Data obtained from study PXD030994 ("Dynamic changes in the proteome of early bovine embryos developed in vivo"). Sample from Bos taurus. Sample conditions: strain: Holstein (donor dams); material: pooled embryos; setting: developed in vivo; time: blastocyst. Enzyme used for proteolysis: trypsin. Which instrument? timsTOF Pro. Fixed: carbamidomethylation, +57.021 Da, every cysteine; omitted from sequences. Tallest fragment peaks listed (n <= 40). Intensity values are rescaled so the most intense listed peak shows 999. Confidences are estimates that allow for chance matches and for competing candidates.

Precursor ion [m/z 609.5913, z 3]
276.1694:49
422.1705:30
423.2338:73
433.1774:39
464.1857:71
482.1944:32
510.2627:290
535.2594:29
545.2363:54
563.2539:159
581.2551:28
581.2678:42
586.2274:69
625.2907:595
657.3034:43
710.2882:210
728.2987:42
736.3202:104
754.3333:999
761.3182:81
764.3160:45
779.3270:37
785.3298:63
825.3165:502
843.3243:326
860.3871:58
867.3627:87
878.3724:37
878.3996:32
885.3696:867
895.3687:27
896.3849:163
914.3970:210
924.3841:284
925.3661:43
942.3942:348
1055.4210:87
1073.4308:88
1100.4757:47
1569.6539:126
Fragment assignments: 276.1694 = y2; 423.2338 = y3; 510.2627 = y4; 625.2907 = y5; 754.3333 = y6; 885.3696 = y7; 1569.6539 = y13; 785.3298 = y13²⁺; 482.1944 = b4; 581.2678 = b5; 728.2987 = b6; 843.3243 = b7; 422.1705 = b7²⁺; 942.3942 = b8; 1073.4308 = b9; 736.3202 = y6-H2O; 867.3627 = y7-H2O; 464.1857 = b4-H2O; 563.2539 = b5-H2O; 710.2882 = b6-H2O; 779.3270 = b7-CH4SO; 825.3165 = b7-H2O; 878.3996 = b8-CH4SO; 924.3841 = b8-H2O; 925.3661 = b8-NH3; 1055.4210 = b9-H2O; 914.3970 = a8
Peptide call: EQSHVM[+15.9949]DVMEDSFTR (prob. 0.99)
Modified residues: oxidation on M6; Molecular formula: C74H115N21O29S2; Theoretical neutral mass: 1825.7611 Da; Matched intensity: 89%; Bonds covered: 11 of 14; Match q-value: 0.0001; Protein match: Clusterin (CLU, P17697); Position in protein: 162-176; Taxon: Bos taurus; Precursor neutral mass: 1825.752 Da